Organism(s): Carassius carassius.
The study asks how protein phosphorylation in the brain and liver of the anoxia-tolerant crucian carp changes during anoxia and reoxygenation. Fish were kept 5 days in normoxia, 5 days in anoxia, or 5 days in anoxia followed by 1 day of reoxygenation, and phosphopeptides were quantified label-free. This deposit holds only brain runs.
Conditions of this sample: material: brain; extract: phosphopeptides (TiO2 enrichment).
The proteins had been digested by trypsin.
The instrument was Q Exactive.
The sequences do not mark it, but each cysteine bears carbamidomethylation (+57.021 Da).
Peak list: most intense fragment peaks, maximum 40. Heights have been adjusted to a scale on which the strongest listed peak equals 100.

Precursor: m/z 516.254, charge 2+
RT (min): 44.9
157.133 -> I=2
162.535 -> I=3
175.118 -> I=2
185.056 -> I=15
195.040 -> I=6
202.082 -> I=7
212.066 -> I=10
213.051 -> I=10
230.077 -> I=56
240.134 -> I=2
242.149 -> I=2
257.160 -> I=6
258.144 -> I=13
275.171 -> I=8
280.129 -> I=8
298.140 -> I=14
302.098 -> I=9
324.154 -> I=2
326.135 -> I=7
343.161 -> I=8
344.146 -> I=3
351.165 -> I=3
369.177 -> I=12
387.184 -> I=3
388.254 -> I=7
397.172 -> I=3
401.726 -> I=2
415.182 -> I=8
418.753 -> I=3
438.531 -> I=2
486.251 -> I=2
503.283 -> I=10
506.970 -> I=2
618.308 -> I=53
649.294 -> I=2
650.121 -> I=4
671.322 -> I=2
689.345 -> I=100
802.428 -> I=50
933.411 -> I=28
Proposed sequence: DNLADDLQK, confident, 99%
Formula: C42H70N12O18
Calculated mass: 1030.4931 Da
Bond coverage: 6 of 8
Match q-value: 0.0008
Observed mass: 1030.493 Da
Order taken from the database: D1-N2, Q8-K9
Ion assignments: 275.17 y2 | 388.25 y3 | 503.28 y4 | 618.31 y5 | 689.35 y6 | 802.43 y7 | 230.08 b2 | 343.16 b3 | 257.16 y2-H2O | 258.14 y2-NH3 | 486.25 y4-NH3 | 212.07 b2-H2O | 213.05 b2-NH3 | 326.14 b3-NH3 | 397.17 b4-NH3 | 202.08 a2 | 242.15 int(LQ) | 302.10 int(ADD) | 344.15 int(DDL) | 415.18 int(LADD)